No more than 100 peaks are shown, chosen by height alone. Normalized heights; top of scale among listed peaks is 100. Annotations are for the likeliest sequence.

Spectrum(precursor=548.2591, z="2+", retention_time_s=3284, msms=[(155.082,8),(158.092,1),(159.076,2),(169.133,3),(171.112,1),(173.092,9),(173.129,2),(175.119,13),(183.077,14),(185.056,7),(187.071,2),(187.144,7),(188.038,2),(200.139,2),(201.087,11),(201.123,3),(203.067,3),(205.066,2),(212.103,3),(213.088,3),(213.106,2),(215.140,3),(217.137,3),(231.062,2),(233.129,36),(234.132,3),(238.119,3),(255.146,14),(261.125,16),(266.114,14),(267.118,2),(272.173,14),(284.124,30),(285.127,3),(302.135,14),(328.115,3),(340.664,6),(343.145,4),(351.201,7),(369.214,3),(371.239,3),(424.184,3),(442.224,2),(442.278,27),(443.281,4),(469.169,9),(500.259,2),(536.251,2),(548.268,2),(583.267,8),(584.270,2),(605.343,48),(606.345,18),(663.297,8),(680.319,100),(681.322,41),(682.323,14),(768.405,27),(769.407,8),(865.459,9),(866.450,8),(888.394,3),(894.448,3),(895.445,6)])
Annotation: 158.092 y1-NH3, 175.119 y1, 203.067 a2, 231.062 b2, 255.146 y2-NH3, 272.173 y2, 328.115 b3, 371.239 y3, 442.278 y4, 443.281 y4 isotope, 605.343 y5, 606.345 y5 isotope, 768.405 y6, 769.407 y6 isotope, 865.459 y7
Matches:
#1 DDPYYAVPR (99%)
Elemental formula: C50H70N12O16
Monoisotopic mass: 1094.5033 Da
Share of listed intensity explained: 31%
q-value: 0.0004
Measured neutral mass: 1094.504 Da
Residues the ladder does not order: none

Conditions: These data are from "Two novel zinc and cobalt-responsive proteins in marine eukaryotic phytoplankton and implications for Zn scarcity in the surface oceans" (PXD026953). Recorded for this sample: organism: Thalassiosira pseudonana; strain: CCMP1335; material: whole cells; treatment: cobalt added (no zinc); time: log phase; medium: EDTA-buffered trace metal seawater medium. Proteins were subjected to digestion with trypsin. For these measurements the instrument was Q Exactive.